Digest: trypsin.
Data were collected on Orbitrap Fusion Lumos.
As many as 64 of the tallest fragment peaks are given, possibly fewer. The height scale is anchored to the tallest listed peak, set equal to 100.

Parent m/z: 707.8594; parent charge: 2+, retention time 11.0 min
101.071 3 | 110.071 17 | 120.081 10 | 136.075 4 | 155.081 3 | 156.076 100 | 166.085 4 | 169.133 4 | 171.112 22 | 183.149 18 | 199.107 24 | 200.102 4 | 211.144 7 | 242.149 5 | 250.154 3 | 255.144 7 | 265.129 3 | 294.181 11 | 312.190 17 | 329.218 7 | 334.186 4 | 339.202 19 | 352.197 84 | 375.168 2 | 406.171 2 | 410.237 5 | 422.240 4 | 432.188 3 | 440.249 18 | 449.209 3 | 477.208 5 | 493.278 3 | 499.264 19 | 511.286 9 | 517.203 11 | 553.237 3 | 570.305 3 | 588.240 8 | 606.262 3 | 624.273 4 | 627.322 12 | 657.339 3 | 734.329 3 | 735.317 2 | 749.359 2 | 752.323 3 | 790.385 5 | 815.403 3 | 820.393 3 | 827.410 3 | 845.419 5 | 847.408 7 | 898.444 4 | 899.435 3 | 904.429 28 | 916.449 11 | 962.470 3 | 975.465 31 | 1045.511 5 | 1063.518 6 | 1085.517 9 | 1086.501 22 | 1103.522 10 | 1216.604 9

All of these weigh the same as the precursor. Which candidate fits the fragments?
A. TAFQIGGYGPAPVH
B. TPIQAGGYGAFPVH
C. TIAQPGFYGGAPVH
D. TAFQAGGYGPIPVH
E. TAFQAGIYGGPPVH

The answer is B. b and y ions matched: 5 for A, 20 for B, 8 for C, 5 for D and 5 for E.

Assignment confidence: 99%
Peak annotations: 156.08 -> y1, 352.20 -> y3, 975.47 -> y10, 904.43 -> y9, 199.11 -> b2, 171.11 -> a2, 1086.50 -> y11-NH3, 339.20 -> internal-PIQ, 499.26 -> y4, 440.25 -> b4, 183.15 -> internal-PI-CO, 110.07 -> imm H, 312.19 -> b3, 627.32 -> y6, 916.45 -> b10, 294.18 -> b3-H2O, 120.08 -> imm F, 1103.52 -> y11, 1216.60 -> y12, 511.29 -> b5, 255.14 -> y2, 847.41 -> y8, 211.14 -> internal-PI, 1063.52 -> b11, 242.15 -> internal-IQ, 790.39 -> y7, 410.24 -> internal-PIQA, 845.42 -> b9, 1045.51 -> b11-H2O, 334.19 -> y3-H2O, 422.24 -> b4-H2O, 136.08 -> imm Y, 898.44 -> b10-H2O, 200.10 -> internal-QA, 570.31 -> y5, 657.34 -> y13++, 101.07 -> imm Q, 493.28 -> b5-H2O, 827.41 -> b9-H2O